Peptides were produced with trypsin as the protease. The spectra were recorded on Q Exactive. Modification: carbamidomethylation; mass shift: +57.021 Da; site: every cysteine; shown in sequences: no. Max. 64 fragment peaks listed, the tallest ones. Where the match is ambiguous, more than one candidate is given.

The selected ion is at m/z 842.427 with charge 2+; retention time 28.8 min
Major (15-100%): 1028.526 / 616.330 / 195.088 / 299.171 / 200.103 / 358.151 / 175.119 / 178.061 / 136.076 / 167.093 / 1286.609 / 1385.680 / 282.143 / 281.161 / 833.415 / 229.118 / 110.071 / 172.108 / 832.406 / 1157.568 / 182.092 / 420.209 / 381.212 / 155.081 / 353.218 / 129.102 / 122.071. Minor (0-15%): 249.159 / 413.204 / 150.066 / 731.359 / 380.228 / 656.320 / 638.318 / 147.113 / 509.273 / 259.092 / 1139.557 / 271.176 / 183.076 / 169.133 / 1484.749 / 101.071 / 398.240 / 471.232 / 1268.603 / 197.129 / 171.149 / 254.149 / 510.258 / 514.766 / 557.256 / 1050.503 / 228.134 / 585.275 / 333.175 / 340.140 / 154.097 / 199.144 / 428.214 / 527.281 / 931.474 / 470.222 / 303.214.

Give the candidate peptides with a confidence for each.
QAVVEEPVTDPVSGEK
Assignment confidence: 0.99
Also possible: -

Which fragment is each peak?
147.113 → y1
333.175 → y3
420.209 → y4
616.330 → y6
731.359 → y7
832.406 → y8
931.474 → y9
1028.526 → y10
514.766 → y10^2
1157.568 → y11
1286.609 → y12
1385.680 → y13
1484.749 → y14
200.103 → b2
299.171 → b3
398.240 → b4
527.281 → b5
656.320 → b6
129.102 → y1-18
1139.557 → y11-18
1268.603 → y12-18
182.092 → b2-18
183.076 → b2-17
281.161 → b3-18
282.143 → b3-17
380.228 → b4-18
381.212 → b4-17
509.273 → b5-18
510.258 → b5-17
638.318 → b6-18
1050.503 → b10-18
101.071 → a1
172.108 → a2
271.176 → a3
833.415 → prec-18^2
169.133 → int. PV-28
171.149 → int. VV-28
197.129 → int. PV
199.144 → int. VV
229.118 → int. VE
259.092 → int. EE
413.204 → int. PVTD
470.222 → int. PVSGE

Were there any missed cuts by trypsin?
It has none.

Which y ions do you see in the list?
y1, y3, y4, y6, y7, y8, y9, y10, y11, y12, y13 and y14.

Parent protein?
V-type proton ATPase subunit a (LOC104234171, A0A1U7XGE0, Nicotiana sylvestris), residues 222 to 237 (shared; other genes: 1).